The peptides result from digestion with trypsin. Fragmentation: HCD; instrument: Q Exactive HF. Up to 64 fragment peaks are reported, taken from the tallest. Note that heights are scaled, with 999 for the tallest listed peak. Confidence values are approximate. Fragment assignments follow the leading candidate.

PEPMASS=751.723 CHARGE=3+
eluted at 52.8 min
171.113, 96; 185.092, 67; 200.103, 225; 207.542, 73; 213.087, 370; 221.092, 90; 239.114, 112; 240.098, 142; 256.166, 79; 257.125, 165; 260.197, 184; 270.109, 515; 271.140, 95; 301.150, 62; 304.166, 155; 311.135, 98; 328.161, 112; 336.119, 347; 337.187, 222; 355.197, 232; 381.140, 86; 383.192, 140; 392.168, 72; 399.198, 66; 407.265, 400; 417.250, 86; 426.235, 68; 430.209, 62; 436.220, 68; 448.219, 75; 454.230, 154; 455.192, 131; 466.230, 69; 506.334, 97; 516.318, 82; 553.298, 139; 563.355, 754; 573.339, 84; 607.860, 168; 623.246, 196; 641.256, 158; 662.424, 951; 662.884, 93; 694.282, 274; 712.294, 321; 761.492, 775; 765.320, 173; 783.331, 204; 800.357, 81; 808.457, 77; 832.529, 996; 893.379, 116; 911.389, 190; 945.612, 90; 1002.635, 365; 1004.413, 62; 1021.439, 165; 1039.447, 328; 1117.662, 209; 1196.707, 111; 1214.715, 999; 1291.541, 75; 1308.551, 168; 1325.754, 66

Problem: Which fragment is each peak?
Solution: int(GL) 171.11, int(PD-CO) 185.09, int(AQ) 200.10, int(PD) 213.09, b2 221.09, int(VVG) 256.17, int(QQ) 257.13, y2 260.20, int(PDG) 270.11, int(AAQ) 271.14, int(GTAA) 301.15, int(GVF) 304.17, int(AQQ) 328.16, b3 336.12, int(PDGL) 383.19, int(AAQQ) 399.20, y3 407.27, int(GVFL) 417.25, int(PDGLA) 454.23, y4 506.33, int(PDGLAV) 553.30, y5 563.36, y12++ 607.86, b6-H2O 623.25, b6 641.26, y6 662.42, y13-H2O++ 662.88, b7-H2O 694.28, b7 712.29, y7 761.49, b8-H2O 765.32, b8 783.33, y8 832.53, b9-H2O 893.38, b9 911.39, y9 945.61, y10 1002.64, b10-H2O 1021.44, b10 1039.45, y11 1117.66, y12-H2O 1196.71, y12 1214.72, b13 1308.55, y13-NH3 1325.75

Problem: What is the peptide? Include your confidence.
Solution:
1. YGDFGTAAQQPDGLAVVGVFLK (prob. 99%)

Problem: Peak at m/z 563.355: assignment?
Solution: m/z 563.355 is identified as y5, representing the last 5 residues (GVFLK), charge 1+.

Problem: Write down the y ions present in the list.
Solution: y2, y3, y4, y5, y6, y7, y8, y9, y10, y11 and y12.

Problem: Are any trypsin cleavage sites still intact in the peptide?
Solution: None were missed.